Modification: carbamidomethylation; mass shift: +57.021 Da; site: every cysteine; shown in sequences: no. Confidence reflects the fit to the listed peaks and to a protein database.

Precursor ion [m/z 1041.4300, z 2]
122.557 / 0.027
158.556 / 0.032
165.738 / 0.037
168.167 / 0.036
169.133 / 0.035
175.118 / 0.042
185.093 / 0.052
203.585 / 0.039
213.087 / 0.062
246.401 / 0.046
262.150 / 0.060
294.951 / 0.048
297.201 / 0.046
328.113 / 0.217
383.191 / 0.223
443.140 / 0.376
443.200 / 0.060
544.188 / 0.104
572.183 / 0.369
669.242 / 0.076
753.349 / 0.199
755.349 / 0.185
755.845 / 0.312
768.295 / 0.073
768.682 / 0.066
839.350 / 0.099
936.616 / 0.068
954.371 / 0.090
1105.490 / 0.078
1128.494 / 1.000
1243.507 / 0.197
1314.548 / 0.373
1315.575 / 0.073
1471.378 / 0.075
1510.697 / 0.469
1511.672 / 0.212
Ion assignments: 175.118: y1, 262.150: y2, 753.349: y6, 1128.494: y9, 1243.507: y10, 1314.548: y11, 1510.697: y13, 755.845: y13++, 213.087: b2, 328.113: b3, 443.140: b4, 572.183: b5, 669.242: b6, 768.295: b7, 839.350: b8, 954.371: b9, 185.093: a2, 544.188: a5, 383.191: int. PVAD
Candidate: DPDDEPVADPYDQSFESR [firm, 99%]
Mass error: -2.1 ppm; Share of listed intensity explained: 79%; Protein: Mitogen-activated protein kinase 14 (MAPK14, Q16539); Organism: Homo sapiens; Order not shown by the fragments: D1-P2, P10-D12, Q13-E16

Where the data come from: Sample organism: Homo sapiens. Note that fragmentation was by HCD.